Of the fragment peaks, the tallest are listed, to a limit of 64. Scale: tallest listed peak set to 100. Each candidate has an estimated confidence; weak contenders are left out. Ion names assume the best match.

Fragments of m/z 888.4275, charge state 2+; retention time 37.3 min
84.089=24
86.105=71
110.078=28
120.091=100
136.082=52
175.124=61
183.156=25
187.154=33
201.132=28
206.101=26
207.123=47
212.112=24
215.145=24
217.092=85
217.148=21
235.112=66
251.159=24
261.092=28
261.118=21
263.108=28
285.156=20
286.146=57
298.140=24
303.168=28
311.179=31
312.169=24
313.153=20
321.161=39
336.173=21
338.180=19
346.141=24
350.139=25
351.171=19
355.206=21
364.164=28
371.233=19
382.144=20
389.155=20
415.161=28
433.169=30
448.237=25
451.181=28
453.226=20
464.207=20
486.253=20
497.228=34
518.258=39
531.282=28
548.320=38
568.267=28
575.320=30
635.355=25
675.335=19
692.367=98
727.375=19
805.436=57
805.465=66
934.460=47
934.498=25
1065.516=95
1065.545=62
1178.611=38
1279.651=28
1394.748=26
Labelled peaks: 235.112 is b2 | 321.161 is y2-NH3 | 338.180 is y2 | 364.164 is b3-H2O | 451.181 is internal SFDT | 531.282 is y4-NH3 | 548.320 is y4 | 635.355 is y5 | 675.335 is y6-NH3 | 692.367 is y6 | 805.465 is y7 | 934.498 is y8 | 1065.545 is y9 | 1178.611 is y10 | 1279.651 is y11
Possible sequences:
- FSFDTIMELGSPIYR, low
- FSFDTIMELGSPLYR, low
Measured neutral mass: 1774.840 Da

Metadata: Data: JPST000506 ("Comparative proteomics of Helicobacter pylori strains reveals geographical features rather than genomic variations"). Experimental condition: organism: Helicobacter pylori. Digestion: trypsin.